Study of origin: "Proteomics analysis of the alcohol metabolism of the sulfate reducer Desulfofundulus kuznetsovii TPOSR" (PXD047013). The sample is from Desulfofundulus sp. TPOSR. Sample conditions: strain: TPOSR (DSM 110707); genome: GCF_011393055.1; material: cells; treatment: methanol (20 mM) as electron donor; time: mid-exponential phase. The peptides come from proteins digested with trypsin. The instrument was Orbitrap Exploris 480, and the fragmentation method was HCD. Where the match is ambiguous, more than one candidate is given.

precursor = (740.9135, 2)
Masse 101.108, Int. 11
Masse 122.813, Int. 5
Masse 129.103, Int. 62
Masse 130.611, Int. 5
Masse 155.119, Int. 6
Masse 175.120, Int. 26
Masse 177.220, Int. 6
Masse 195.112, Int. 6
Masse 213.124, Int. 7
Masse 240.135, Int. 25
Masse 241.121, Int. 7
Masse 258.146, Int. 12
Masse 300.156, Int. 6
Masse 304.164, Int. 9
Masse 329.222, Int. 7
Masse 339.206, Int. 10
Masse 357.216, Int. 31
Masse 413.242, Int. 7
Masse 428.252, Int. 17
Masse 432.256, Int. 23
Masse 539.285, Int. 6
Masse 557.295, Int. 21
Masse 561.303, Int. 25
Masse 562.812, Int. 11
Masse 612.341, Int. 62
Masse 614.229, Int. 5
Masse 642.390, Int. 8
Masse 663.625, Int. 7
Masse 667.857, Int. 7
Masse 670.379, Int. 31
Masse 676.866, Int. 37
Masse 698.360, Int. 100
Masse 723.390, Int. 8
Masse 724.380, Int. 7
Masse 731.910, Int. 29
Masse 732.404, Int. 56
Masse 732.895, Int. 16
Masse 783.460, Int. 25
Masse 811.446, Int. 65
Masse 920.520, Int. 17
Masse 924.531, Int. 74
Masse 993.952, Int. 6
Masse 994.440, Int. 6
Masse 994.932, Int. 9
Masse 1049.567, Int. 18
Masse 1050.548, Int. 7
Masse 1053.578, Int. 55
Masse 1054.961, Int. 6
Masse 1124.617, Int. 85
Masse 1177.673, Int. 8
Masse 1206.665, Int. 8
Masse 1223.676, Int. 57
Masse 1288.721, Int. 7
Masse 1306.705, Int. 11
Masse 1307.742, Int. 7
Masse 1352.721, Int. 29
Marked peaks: 175.12 is y1, 304.16 is y2, 432.26 is y3, 561.30 is y4, 698.36 is y5, 811.45 is y6, 924.53 is y7, 1053.58 is y8, 1124.62 is y9, 562.81 is y9^2, 1223.68 is y10, 612.34 is y10^2, 1352.72 is y11, 676.87 is y11^2, 258.15 is b2, 357.22 is b3, 428.25 is b4, 557.30 is b5, 670.38 is b6, 783.46 is b7, 920.52 is b8, 1049.57 is b9, 1177.67 is b10, 1306.71 is b11, 1206.67 is y10-NH3, 667.86 is y11-H2O^2, 240.14 is b2-H2O, 241.12 is b2-NH3, 339.21 is b3-H2O, 539.29 is b5-H2O, 101.11 is a1, 329.22 is a3, 731.91 is p-H2O^2, 732.40 is p-NH3^2, 300.16 is int(EVA), 413.24 is int(VAEL)
Sequence: KEVAELLHEKER, almost certain, 99%
Modified residues: none; Calculated mass: 1479.8045 Da; Error: +5.3 ppm; Explained intensity: 84%; Bond coverage: 11 of 11; From protein: Small ribosomal subunit protein uS2 (rpsB, A0A6N7IQY3); Residues: 132-143; Measured neutral mass: 1479.812 Da